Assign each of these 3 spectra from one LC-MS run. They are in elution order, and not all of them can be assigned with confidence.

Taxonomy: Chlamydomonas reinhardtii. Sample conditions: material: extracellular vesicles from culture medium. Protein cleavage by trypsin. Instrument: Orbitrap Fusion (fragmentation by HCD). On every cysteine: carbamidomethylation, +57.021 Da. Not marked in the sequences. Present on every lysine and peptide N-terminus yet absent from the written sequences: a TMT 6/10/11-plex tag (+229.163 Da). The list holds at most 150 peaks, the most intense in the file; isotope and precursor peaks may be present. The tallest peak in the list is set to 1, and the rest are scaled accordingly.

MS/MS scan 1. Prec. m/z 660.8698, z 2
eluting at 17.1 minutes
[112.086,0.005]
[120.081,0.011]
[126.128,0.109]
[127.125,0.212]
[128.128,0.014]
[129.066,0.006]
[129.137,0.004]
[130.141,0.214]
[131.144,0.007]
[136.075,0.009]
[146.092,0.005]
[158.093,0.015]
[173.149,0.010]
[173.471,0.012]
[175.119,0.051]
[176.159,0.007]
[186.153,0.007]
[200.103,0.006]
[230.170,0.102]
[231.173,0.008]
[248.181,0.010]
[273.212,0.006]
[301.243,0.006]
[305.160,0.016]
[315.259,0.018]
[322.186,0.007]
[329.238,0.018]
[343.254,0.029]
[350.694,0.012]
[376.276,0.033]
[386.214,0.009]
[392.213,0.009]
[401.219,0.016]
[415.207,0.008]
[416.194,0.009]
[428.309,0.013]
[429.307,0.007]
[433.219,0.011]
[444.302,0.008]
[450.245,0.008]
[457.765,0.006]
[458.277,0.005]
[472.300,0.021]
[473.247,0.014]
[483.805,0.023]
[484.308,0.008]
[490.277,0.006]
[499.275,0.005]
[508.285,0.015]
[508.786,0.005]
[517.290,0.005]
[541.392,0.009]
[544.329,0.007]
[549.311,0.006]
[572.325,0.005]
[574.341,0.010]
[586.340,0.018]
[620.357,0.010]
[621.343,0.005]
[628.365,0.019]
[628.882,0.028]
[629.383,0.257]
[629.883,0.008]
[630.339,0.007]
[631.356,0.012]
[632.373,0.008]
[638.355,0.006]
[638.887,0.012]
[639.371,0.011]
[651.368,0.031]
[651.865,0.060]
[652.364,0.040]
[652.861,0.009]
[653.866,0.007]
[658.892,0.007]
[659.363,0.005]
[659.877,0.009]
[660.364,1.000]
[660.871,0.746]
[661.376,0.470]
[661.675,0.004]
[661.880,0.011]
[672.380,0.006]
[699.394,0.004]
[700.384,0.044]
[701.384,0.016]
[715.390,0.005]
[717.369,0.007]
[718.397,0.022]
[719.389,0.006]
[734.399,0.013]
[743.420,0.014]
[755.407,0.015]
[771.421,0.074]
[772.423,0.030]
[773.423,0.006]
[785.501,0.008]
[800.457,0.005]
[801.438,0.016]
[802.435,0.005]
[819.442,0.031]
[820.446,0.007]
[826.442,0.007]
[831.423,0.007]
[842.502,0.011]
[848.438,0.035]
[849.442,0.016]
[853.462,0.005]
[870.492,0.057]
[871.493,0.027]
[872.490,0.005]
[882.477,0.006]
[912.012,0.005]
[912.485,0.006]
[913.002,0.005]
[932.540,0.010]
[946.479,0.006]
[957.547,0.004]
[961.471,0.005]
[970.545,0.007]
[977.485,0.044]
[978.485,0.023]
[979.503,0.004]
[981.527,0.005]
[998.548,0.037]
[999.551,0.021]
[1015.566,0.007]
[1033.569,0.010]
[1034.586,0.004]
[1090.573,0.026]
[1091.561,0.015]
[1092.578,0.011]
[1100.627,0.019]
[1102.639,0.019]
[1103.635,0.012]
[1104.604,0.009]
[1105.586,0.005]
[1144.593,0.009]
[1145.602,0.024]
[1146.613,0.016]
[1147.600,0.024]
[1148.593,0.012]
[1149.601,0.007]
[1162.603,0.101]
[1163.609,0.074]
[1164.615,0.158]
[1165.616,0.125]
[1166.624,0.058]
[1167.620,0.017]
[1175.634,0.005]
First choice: LENNAVQFR via the M+1 peak (confident, 99%)
Identified fragments:
112.086 → immonium R-NH3
120.081 → immonium F
126.128 → reporter ion
127.125 → reporter ion
128.128 → reporter ion
129.137 → reporter ion
130.141 → reporter ion
131.144 → reporter ion
158.093 → y(1)-NH3
175.119 → y(1)
230.170 → tag ion
231.173 → tag ion 13C
305.160 → y(2)-NH3
315.259 → a(1)
322.186 → y(2)
343.254 → b(1)
433.219 → y(3)-NH3
444.302 → a(2)
450.245 → y(3)
472.300 → b(2)
549.311 → y(4)
586.340 → b(3)
620.357 → y(5)
651.368 → precursor-H2O++
651.865 → precursor-NH3++
652.364 → precursor-NH3++ 13C
652.861 → precursor-NH3++ 13C2
660.364 → precursor++
660.871 → precursor++ 13C
661.376 → precursor++ 13C2
661.880 → precursor++ 13C3
700.384 → b(4)
701.384 → b(4) 13C
717.369 → y(6)-NH3
734.399 → y(6)
771.421 → b(5)
772.423 → b(5) 13C
773.423 → b(5) 13C2
831.423 → y(7)-NH3
848.438 → y(7)
849.442 → y(7) 13C
853.462 → b(6)-NH3
870.492 → b(6)
871.493 → b(6) 13C
872.490 → b(6) 13C2
977.485 → y(8)
978.485 → y(8) 13C
981.527 → b(7)-NH3
998.548 → b(7)
999.551 → b(7) 13C
1145.602 → b(8)
1146.613 → b(8) 13C

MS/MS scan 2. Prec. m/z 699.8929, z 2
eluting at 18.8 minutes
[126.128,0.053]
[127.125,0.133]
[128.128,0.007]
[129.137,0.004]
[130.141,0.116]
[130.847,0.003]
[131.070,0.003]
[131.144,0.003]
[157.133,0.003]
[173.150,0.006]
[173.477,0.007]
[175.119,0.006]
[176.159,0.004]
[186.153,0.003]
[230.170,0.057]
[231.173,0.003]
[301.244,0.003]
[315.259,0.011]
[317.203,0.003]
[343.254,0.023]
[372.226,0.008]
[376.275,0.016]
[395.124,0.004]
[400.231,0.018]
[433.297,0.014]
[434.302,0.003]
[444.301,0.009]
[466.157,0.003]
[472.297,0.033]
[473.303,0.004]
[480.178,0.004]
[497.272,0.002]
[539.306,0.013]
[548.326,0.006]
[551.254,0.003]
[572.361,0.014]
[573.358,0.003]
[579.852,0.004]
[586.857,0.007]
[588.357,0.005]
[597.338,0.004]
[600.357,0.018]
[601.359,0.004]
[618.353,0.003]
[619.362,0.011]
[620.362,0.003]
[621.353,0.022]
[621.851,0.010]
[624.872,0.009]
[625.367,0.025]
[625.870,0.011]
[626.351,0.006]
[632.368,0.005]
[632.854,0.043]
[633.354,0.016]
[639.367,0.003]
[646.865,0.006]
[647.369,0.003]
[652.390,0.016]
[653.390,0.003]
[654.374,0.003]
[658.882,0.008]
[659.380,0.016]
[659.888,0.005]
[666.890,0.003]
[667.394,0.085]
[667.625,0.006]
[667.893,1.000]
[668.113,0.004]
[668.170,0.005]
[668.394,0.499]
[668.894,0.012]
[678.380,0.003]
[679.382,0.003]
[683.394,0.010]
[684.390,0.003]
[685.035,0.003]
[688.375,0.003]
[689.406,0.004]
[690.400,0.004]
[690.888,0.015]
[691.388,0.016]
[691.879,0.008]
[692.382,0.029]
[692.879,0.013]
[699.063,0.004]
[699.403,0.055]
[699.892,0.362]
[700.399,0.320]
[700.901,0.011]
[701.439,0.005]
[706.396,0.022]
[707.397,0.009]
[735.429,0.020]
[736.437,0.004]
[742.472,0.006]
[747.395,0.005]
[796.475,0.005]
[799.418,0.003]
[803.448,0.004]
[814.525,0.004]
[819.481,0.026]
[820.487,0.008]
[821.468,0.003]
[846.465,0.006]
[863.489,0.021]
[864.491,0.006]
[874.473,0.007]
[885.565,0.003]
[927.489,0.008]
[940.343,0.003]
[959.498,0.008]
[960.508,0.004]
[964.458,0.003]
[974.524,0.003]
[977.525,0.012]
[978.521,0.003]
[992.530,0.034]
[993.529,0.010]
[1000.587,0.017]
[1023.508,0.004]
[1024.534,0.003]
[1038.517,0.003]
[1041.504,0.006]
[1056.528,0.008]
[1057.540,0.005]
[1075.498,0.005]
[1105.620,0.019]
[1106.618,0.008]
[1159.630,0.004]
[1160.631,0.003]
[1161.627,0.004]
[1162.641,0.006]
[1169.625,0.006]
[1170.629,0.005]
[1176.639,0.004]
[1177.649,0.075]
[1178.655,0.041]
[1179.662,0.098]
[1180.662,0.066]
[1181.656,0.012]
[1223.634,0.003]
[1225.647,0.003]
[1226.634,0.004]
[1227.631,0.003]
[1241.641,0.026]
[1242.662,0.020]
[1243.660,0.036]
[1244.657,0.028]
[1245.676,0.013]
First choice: LEQM(+15.99)LM(+31.99)K (tentative, 40%)
Identified fragments:
126.128 → reporter ion
127.125 → reporter ion
128.128 → reporter ion
129.137 → reporter ion
130.141 → reporter ion
131.144 → reporter ion
230.170 → tag ion
231.173 → tag ion 13C
315.259 → a(1)
343.254 → b(1)
376.275 → y(1)
444.301 → a(2)
472.297 → b(2)
473.303 → b(2) 13C
539.306 → y(2)
572.361 → a(3)
600.357 → b(3)
601.359 → b(3) 13C
652.390 → y(3)
653.390 → y(3) 13C
667.893 → precursor-CH4SO++
668.394 → precursor-CH4SO++ 13C
668.894 → precursor-CH4SO++ 13C2
683.394 → b(4)-CH4SO
690.888 → precursor-H2O++
691.388 → precursor-H2O++ 13C
699.892 → precursor++
700.399 → precursor++ 13C
700.901 → precursor++ 13C2
735.429 → y(4)-CH4SO
736.437 → y(4)-CH4SO 13C
747.395 → b(4)
796.475 → b(5)-CH4SO
799.418 → y(4)
863.489 → y(5)-CH4SO
864.491 → y(5)-CH4SO 13C
927.489 → y(5)
992.530 → y(6)-CH4SO
993.529 → y(6)-CH4SO 13C
1023.508 → b(6)
1038.517 → y(6)-H2O
1056.528 → y(6)
1057.540 → y(6) 13C

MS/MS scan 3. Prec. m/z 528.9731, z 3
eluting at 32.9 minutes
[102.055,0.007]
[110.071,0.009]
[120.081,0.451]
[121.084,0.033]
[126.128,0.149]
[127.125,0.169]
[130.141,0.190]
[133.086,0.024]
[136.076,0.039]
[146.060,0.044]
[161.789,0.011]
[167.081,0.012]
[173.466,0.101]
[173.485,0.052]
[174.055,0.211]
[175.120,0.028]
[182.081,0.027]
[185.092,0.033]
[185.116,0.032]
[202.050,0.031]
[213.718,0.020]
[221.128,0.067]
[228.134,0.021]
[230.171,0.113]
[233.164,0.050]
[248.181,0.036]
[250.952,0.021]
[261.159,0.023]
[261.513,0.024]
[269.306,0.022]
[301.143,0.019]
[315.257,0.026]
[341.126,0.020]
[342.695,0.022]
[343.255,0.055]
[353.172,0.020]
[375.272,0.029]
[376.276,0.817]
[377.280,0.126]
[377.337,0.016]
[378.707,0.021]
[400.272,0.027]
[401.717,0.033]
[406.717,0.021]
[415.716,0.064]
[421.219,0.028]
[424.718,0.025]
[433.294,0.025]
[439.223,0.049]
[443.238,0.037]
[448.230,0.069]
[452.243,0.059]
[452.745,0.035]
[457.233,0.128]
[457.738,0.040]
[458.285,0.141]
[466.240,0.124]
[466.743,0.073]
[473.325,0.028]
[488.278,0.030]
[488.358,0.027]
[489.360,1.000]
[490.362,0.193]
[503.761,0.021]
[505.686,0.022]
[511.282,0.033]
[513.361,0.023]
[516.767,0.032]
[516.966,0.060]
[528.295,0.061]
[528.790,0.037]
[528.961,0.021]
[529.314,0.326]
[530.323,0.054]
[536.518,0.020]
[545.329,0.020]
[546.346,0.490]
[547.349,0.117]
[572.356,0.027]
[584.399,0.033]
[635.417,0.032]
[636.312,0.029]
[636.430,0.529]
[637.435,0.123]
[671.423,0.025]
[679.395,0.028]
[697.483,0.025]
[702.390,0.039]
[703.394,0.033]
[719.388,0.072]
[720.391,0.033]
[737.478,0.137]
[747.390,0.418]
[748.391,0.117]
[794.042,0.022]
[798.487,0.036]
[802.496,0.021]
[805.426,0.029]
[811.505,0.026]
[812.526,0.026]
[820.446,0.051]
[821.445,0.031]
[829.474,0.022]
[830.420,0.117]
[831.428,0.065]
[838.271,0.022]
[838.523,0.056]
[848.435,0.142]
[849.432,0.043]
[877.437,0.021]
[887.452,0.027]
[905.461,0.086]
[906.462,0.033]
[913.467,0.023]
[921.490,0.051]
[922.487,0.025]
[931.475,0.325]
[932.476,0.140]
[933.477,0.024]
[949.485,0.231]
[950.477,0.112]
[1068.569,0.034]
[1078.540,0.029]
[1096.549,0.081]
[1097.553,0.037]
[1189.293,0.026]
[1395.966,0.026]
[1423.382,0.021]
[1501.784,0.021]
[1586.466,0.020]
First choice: IDAW(+31.99)TTFLK (fairly confident, 90%)
Identified fragments:
120.081 → immonium F
121.084 → immonium F 13C
126.128 → reporter ion
127.125 → reporter ion
130.141 → reporter ion
230.171 → tag ion
233.164 → internal-FL-CO
261.159 → internal-FL
315.257 → a(1)
343.255 → b(1)
376.276 → y(1)
377.280 → y(1) 13C
458.285 → b(2)
489.360 → y(2)
490.362 → y(2) 13C
636.430 → y(3)
637.435 → y(3) 13C
719.388 → a(4)
720.391 → a(4) 13C
737.478 → y(4)
747.390 → b(4)
748.391 → b(4) 13C
820.446 → a(5)
821.445 → a(5) 13C
830.420 → b(5)-H2O
831.428 → b(5)-H2O 13C
838.523 → y(5)
848.435 → b(5)
849.432 → b(5) 13C
921.490 → a(6)
922.487 → a(6) 13C
931.475 → b(6)-H2O
932.476 → b(6)-H2O 13C
933.477 → b(6)-H2O 13C2
949.485 → b(6)
1078.540 → b(7)-H2O
1096.549 → b(7)
1097.553 → b(7) 13C